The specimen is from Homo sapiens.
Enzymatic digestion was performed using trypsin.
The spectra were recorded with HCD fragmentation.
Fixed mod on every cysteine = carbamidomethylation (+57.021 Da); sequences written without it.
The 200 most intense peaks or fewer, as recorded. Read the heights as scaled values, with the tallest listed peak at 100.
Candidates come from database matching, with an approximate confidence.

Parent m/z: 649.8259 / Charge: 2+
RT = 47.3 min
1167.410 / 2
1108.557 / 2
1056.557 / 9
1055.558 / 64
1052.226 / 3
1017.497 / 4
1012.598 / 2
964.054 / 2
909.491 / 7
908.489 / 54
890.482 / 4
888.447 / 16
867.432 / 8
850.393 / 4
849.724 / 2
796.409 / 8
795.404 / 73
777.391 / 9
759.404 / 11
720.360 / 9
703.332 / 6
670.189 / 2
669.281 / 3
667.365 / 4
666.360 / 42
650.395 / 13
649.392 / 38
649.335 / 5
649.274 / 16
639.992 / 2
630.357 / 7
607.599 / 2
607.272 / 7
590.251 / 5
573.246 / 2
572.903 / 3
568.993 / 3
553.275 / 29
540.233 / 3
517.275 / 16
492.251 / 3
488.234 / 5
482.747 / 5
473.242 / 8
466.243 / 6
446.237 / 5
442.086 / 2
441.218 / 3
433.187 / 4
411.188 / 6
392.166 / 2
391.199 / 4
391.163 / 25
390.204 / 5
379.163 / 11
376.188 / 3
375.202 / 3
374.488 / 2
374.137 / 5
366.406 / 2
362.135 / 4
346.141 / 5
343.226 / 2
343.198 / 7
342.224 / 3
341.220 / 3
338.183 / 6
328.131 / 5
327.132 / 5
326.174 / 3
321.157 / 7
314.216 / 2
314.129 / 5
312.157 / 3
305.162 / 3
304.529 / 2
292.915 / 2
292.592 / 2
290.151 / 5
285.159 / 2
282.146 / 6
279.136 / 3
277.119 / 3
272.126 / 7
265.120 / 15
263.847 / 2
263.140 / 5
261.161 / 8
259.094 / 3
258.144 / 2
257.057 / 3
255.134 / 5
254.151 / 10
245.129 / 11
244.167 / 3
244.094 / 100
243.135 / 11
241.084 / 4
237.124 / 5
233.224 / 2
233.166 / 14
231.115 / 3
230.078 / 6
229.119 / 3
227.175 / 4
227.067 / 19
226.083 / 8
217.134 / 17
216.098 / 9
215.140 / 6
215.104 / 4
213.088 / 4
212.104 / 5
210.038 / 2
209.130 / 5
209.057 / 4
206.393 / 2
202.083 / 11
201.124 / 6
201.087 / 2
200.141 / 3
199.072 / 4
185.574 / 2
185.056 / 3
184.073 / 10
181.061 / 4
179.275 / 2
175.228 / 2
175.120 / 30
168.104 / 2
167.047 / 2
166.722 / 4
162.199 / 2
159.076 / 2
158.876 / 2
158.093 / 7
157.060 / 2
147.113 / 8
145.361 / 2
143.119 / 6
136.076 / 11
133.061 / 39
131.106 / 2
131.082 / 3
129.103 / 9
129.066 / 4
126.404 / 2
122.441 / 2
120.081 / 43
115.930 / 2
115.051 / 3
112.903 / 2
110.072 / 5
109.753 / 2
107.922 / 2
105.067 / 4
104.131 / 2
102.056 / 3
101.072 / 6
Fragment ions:
175.120,y1 +R
338.183,y2 +Y
466.243,y3 +Q
553.275,y4 +S
666.360,y5 +L
795.404,y6 +Q(deam)
908.489,y7 +L
1055.558,y8 +F
244.094,b2 +DQ
391.163,b3 +F
158.093,y1-NH3
321.157,y2-NH3
777.391,y6-H2O
890.482,y7-H2O
446.237,y7-NH3++
226.083,b2-H2O
227.067,b2-NH3
374.137,b3-NH3
216.098,a2
201.124,internal-LS
215.140,internal-LQ(deam)-CO
233.166,internal-FL-CO
243.135,internal-LQ(deam)
261.161,internal-FL
379.163,internal-SQY
390.204,internal-FLQ(deam)
492.251,internal-LSQY
101.072,imm Q
120.081,imm F
136.076,imm Y
392.166,b3 M+1
667.365,y5 M+1
796.409,y6 M+1
909.491,y7 M+1
1056.557,y8 M+1
Shortlist:
* DQFLQ(deam)LSQYR (very high, 99%)
Mods: deamidation on Q5; Elemental formula: C58H87N15O19; Calculated mass: 1297.6303 Da; Error: +5.4 ppm; Source protein: GDH/6PGL endoplasmic bifunctional protein (H6PD, O95479); Residues: 100-109